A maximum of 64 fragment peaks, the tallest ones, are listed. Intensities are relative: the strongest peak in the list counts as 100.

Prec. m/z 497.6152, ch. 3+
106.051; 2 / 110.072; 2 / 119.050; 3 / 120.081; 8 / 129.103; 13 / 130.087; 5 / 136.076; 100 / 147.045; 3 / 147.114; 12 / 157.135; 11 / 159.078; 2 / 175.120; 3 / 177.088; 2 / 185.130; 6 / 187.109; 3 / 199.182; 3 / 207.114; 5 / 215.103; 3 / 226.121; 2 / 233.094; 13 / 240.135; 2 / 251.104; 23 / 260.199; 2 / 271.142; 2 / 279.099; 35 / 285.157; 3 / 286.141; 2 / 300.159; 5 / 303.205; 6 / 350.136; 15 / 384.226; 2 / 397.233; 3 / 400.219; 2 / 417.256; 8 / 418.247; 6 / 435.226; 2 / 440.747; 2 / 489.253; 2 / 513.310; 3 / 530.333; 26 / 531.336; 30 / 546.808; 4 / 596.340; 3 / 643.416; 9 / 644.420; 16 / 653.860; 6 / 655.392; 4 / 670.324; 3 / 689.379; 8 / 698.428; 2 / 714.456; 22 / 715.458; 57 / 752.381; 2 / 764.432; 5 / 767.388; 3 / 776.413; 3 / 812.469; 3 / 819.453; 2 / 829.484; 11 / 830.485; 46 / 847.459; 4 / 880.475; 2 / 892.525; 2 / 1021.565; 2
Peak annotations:
y1-H2O 129.103
y1-NH3 130.087
Imm-Y 136.076
y1 147.114
a2 157.135
b2 185.130
y2 260.199
internal QAA 271.142
internal ADV 286.141
b3 300.159
y10++ 546.808
y11++ 596.340
y12++ 653.860
y13++ 689.379
y7 764.432
y8 892.525
y9 1021.565
Peptide call: IADVAEKYQAAALK (confidence 0.95)
Mods: none
Elemental formula: C67H111N17O21
Monoisotopic mass: 1489.8140 Da
Bonds covered: 9 of 13
Protein match: Sulfite reductase (NADPH) (DEACI_1836, A0A8S0VWS6)
Organism: Acididesulfobacillus acetoxydans
Order not fixed by the main ion series: Y8-A12
Looks chimeric with: YDAIINGVK (2+, m/z 496.78): b2 279.099, y3 303.205, b3 350.136, y5 530.333, y6 643.416, y7 714.456, y8 829.484

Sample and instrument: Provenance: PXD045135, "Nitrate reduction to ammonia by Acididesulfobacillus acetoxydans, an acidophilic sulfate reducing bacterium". The sample was obtained from Acididesulfobacillus acetoxydans. Conditions of this sample: strain: DSM 29876; material: cells; medium: anoxic basal medium with glycerol and yeast extract; time: mid-exponential phase; treatment: nitrate as electron acceptor (20 mM nitrate). The proteins had been digested by trypsin. Acquired on Orbitrap Exploris 480 with HCD.